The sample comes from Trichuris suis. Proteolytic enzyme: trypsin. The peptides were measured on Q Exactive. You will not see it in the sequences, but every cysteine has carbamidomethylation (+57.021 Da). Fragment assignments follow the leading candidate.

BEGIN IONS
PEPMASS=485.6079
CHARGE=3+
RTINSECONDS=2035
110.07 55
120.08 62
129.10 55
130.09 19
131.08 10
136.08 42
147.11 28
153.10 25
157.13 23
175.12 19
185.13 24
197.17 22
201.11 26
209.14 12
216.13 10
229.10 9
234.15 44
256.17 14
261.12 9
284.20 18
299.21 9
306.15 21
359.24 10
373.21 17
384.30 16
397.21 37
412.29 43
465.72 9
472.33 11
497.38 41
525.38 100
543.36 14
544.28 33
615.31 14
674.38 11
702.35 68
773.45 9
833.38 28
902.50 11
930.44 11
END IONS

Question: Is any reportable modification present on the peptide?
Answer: None.

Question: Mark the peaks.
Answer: 147.11: y1+ +K | 234.15: y2+ +S | 397.21: y3+ +Y | 544.28: y4+ +F | 615.31: y5+ +A | 702.35: y6+ +S | 833.38: y7+ +M | 930.44: y8+ +P | 465.72: y8++ | 299.21: b3+ +KLG | 412.29: b4+ +L | 525.38: b5+ +I | 129.10: y1-H2O+ | 130.09: y1-NH3+ | 216.13: y2-H2O+ | 384.30: a4+ | 497.38: a5+ | 201.11: internal-PM-CO | 229.10: internal-PM | 284.20: internal-LGL | 306.15: internal-SAF | 120.08: immonium F | 136.08: immonium Y

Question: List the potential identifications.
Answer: KLGLIPMSAFYSK - secure

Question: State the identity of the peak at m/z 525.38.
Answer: The peak at m/z 525.38 is the ion b5+, which here means the first 5 residues (KLGLI), charge 1+.